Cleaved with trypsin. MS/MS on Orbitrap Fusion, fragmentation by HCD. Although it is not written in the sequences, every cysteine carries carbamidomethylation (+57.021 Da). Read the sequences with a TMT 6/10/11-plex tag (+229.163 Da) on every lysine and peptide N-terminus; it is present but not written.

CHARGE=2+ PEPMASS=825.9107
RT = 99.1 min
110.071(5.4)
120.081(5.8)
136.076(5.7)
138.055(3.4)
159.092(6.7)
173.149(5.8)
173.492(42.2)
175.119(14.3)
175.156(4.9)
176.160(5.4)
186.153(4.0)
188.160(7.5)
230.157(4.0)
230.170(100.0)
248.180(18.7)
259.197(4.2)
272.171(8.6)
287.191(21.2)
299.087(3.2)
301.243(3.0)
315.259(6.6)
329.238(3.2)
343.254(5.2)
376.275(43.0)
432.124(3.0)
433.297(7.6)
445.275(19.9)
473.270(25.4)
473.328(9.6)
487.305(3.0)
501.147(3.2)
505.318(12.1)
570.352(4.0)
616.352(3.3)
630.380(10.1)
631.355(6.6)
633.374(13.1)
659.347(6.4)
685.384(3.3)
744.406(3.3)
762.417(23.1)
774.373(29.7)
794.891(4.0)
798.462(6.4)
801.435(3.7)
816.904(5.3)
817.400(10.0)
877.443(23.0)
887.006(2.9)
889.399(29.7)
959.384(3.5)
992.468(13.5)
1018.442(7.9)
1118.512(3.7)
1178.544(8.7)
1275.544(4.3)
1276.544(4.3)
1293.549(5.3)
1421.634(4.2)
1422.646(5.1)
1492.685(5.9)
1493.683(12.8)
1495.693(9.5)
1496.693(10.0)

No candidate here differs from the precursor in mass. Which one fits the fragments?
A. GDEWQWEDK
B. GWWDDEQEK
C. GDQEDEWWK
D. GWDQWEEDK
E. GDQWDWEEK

GWWDDEQEK, labeled B.

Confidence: confident, 99%
Peak assignments: y1 (376.275), y2 (505.318), y3 (633.374), y4 (762.417), y5 (877.443), y6 (992.468), y7 (1178.544), b1 (287.191), b2 (473.270), b3 (659.347), b4 (774.373), b5 (889.399), b6 (1018.442), b8 (1275.544), y2-H2O (487.305), y3-NH3 (616.352), y4-H2O (744.406), a1 (259.197), a2 (445.275), a3 (631.355), precursor-H2O++ (816.904), precursor-NH3++ (817.400), immonium W (159.092), cleaved tag (230.170), b8 isotope (1276.544)